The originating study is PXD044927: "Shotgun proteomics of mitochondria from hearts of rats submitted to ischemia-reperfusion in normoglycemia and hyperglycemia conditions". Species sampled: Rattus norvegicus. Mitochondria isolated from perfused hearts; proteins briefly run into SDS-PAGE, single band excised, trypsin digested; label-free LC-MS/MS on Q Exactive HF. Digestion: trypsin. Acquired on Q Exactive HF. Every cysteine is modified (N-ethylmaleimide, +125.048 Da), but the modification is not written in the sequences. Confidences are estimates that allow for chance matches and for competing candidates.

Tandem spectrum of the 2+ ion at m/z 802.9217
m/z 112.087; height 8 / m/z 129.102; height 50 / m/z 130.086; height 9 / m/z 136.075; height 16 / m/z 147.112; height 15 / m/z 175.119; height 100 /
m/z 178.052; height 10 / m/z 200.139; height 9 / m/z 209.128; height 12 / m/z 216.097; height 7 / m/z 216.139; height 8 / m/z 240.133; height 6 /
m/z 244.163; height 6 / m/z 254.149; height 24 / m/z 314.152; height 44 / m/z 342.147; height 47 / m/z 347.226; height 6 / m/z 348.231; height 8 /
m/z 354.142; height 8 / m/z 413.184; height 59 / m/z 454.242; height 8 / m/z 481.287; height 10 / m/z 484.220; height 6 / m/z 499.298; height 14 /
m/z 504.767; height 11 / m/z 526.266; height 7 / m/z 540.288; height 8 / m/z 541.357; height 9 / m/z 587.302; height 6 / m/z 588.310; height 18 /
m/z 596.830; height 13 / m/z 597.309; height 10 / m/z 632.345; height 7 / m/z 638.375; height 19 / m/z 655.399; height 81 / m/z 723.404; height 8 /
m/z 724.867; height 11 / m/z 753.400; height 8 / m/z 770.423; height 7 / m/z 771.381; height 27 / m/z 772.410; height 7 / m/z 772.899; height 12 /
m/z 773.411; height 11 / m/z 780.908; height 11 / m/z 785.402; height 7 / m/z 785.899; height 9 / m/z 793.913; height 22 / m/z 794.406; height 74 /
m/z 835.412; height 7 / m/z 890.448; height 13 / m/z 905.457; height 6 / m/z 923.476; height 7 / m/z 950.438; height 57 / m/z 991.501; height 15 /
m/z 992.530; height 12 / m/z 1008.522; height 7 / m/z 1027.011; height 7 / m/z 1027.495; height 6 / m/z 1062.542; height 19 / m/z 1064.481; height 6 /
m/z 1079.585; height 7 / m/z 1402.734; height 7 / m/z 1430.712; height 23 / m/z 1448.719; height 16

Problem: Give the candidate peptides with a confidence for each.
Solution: CLALATHDNPLRR 99%

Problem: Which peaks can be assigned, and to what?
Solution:
175.119: y1
655.399: y5
794.406: prec-NH3++
413.184: b3
950.438: b8
342.147: b2
314.152: a2
1430.712: b12
793.913: prec-H2O++
638.375: y5-NH3
1062.542: y9-NH3
588.310: y10-NH3++
991.501: y8-NH3
596.830: y10++
890.448: y7-NH3
504.767: y8++
481.287: int(NPLR)
597.309: b5
541.357: y4
454.242: y7++
540.288: y9++
112.087: imm(R-NH3)
753.400: y6-NH3
354.142: int(THD)
526.266: b4
770.423: y6
835.412: b7
1008.522: y8
632.345: y11++
1079.585: y9
1064.481: b9

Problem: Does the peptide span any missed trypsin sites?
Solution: 1, C-terminal to R12.

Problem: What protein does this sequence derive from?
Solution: Sarcoplasmic/endoplasmic reticulum calcium ATPase 2 (Atp2a2, P11507), residues 560 to 572 (shared; other genes: 2).

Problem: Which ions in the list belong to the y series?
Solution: y1, y4, y5, y6, y7, y8, y9, y10 and y11.

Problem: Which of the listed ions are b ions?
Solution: b2, b3, b4, b5, b7, b8, b9 and b12.